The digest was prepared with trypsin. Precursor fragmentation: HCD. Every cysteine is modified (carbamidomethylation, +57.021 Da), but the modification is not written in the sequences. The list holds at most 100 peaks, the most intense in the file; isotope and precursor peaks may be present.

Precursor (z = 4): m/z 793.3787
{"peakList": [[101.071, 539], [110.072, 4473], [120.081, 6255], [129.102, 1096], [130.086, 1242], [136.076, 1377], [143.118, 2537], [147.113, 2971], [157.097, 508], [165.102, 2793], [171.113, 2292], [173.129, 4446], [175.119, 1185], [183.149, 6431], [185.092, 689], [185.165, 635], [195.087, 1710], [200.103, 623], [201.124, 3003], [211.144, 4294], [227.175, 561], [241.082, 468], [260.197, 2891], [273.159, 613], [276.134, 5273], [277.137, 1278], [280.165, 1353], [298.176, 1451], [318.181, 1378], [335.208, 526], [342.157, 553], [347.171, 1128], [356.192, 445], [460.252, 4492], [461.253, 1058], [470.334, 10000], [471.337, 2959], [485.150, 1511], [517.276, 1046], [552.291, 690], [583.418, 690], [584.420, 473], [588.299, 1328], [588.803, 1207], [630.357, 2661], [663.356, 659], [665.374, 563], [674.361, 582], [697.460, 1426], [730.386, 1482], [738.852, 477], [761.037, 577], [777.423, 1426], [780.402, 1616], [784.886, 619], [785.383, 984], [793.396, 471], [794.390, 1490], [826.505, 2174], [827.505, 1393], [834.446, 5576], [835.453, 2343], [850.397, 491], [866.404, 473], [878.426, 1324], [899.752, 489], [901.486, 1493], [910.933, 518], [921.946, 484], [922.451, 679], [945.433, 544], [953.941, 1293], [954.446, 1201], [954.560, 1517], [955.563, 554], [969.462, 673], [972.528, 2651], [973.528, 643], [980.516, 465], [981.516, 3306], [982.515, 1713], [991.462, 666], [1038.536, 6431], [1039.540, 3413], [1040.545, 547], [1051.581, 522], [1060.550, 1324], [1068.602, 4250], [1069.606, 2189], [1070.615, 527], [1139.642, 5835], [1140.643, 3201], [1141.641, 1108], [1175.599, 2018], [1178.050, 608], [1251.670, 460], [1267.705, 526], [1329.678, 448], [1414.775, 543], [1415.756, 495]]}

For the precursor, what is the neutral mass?
3169.486 Da, the result of (m/z minus 1.00728) times 4.

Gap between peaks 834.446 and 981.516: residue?
The match is phenylalanine (F): gap 147.070, residue mass 147.068.

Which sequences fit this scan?
ISPLFGHLDM[Oxidation]HSGAQSGPM[Oxidation]HGFGFGLPTSR, 99%

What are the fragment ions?
- immonium Q, 101.071
- immonium H, 110.072
- immonium F, 120.081
- a2, 173.129
- y1, 175.119
- b2, 201.124
- b3-H2O, 280.165
- b3, 298.176
- internal-LFG, 318.181
- internal-FGH, 342.157
- y4, 460.252
- y4+i, 461.253
- internal-PLFGH, 552.291
- y11^2, 588.299
- y11^2+i, 588.803
- y6, 630.357
- internal-PLFGHL, 665.374
- y14^2, 738.852
- y7, 777.423
- y8, 834.446
- y8+i, 835.453
- y19-CH4SO^2, 921.946
- y19-CH4SO^2+i, 922.451
- y19-NH3^2, 945.433
- y19^2, 953.941
- y19^2+i, 954.446
- b9, 980.516
- y9, 981.516
- y9+i, 982.515
- y10, 1038.536
- y10+i, 1039.540
- y10+2i, 1040.545
- y11, 1175.599

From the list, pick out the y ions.
y1, y4, y6, y7, y8, y9, y10, y11, y14 and y19.

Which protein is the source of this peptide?
Branched-chain alpha-ketoacid dehydrogenase kinase (BCKDK, O14874, Homo sapiens), residues 345 to 374.

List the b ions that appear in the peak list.
b2, b3 and b9.

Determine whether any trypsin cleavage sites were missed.
No missed sites.